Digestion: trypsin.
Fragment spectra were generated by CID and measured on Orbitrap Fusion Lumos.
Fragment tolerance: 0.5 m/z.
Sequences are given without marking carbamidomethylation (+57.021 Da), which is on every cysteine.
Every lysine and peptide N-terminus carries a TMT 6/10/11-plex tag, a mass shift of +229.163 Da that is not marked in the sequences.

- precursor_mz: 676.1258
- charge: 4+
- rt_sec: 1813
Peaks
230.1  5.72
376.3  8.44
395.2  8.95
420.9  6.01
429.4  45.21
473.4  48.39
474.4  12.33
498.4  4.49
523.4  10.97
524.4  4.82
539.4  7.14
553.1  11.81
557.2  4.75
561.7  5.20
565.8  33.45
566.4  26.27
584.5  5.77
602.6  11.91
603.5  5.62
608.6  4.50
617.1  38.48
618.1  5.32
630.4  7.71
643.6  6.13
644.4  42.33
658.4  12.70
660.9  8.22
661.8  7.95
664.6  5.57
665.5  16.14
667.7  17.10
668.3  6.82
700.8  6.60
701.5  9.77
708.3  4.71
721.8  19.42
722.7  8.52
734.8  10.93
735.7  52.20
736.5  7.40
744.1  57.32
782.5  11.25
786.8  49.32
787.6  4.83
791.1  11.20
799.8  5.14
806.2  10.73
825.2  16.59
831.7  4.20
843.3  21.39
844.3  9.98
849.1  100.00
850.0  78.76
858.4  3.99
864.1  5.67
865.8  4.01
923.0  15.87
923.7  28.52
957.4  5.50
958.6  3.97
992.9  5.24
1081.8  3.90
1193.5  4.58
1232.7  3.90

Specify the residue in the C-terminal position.
Lysine, symbol K.

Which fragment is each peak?
y1 (376.3); y2 (473.4); y4 (701.5); y5²⁺ (429.4); y8²⁺ (565.8); y9²⁺ (630.4); y11²⁺ (735.7); y17²⁺ (1081.8); b8²⁺ (553.1); b9 (1232.7); b9²⁺ (617.1); b10²⁺ (665.5); b11²⁺ (721.8); b12²⁺ (786.8); b14²⁺ (865.8); b15²⁺ (923.0); b18³⁺ (744.1); y3-H2O (584.5); b3-NH3 (523.4); b13-H2O²⁺ or y19³⁺ (806.2); y2+i (474.4); b3-NH3+i (524.4)

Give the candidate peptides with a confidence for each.
1. GPRPPNQQQPIEGTDRVEPK - 99%

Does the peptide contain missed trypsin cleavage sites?
Yes; the enzyme missed 1, after R16.